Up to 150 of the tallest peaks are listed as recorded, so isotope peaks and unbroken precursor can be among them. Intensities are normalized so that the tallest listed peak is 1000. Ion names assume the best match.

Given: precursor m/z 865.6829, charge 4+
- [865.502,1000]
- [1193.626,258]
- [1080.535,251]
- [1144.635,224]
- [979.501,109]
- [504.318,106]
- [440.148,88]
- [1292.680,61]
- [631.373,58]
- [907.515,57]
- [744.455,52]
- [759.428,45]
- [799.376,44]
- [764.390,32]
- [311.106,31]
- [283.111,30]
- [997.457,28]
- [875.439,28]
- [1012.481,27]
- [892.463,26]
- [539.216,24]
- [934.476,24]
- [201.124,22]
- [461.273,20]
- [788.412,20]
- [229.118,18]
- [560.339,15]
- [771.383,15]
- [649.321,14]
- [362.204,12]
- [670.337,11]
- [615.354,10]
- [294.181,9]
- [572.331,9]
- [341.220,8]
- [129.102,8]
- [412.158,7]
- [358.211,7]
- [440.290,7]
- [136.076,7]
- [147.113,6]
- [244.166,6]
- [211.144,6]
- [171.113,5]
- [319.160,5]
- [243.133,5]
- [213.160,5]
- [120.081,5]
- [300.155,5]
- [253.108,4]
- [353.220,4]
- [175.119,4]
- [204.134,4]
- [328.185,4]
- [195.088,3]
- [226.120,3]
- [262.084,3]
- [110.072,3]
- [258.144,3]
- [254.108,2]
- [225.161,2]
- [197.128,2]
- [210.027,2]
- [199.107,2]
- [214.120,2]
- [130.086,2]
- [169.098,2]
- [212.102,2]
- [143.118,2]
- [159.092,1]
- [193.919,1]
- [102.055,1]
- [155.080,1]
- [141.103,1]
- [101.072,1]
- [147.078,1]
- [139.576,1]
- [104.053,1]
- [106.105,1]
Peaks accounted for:
ion	m/z
y1 +K	147.113
y4 +GGT	362.204
y5 +V	461.273
y6 +V	560.339
y7 +A	631.373
y8 +L	744.455
y9 +Y	907.515
b2 +VE	229.118
b3 +A	300.155
y1-H2O	129.102
y1-NH3	130.086
a2	201.124
immonium E	102.055
immonium M	104.053
immonium H	110.072
immonium Y	136.076
immonium W	159.092
Best hit: VEAM[+15.9949]SIIHPNPWNKDEMLVNM[+15.9949]AYLAVVGGTK
Confidence: speculative
Other possibilities: VEAM[+15.9949]SIIHPNPWNKDEM[+15.9949]LVNMAYLAVVGGTK, speculative; VEAMSIIHPNPWNKDEM[+15.9949]LVNM[+15.9949]AYLAVVGGTK, speculative
The peaks do not settle the modification site.
Protein match: Alpha-1,4 glucan phosphorylase (PPAR00522_LOCUS10682, A0A7S0V133)
Protein positions: 464-494
Measured neutral mass: 3458.702 Da

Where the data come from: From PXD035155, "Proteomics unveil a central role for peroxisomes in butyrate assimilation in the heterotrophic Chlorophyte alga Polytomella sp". Species of origin: Polytomella sp. SAG 198.80. The sample: strain: SAG 198.80; material: cells; medium: HBP medium with butyrate (1 gC/L); time: exponential growth phase. The peptides result from digestion with trypsin. The measurements were made on Q Exactive HF.